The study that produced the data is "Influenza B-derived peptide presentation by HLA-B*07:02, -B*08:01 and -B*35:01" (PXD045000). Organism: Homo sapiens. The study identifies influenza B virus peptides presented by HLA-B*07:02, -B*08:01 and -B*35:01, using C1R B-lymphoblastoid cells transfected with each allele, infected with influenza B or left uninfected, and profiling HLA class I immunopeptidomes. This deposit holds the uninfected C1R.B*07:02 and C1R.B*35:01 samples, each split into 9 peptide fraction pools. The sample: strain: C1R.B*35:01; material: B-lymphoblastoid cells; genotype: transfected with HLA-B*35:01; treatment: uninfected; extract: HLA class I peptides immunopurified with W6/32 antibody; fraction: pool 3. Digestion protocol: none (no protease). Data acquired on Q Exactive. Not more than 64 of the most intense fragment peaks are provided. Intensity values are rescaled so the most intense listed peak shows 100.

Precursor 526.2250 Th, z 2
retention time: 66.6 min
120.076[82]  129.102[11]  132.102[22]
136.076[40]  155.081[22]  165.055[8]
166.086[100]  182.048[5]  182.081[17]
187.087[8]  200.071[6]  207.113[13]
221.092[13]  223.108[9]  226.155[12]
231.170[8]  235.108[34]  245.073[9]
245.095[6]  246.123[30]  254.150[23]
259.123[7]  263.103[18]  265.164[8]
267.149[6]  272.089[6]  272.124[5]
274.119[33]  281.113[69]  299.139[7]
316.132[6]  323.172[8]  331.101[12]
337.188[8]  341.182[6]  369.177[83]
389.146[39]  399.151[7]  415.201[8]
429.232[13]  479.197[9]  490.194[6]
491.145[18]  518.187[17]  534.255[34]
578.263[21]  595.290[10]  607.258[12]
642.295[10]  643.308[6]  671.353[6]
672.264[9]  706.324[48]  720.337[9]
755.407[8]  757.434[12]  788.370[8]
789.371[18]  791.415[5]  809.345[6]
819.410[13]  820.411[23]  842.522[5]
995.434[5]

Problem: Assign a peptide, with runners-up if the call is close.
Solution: SWDEPGVDF (prob. 99%)

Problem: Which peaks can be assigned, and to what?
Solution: 166.086 is y(1)+ +F, 281.113 is y(2)+ +D, 534.255 is y(5)+ +PGV, 274.119 is b(2)+ +SW, 389.146 is b(3)+ +D, 518.187 is b(4)+ +E, 672.264 is b(6)+ +PG, 263.103 is y(2)-H2O+, 246.123 is a(2)+, 490.194 is a(4)+, 254.150 is internal PGV, 272.124 is internal GVD, 369.177 is internal PGVD, 399.151 is internal DEPG

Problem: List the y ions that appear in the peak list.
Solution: y1, y2 and y5.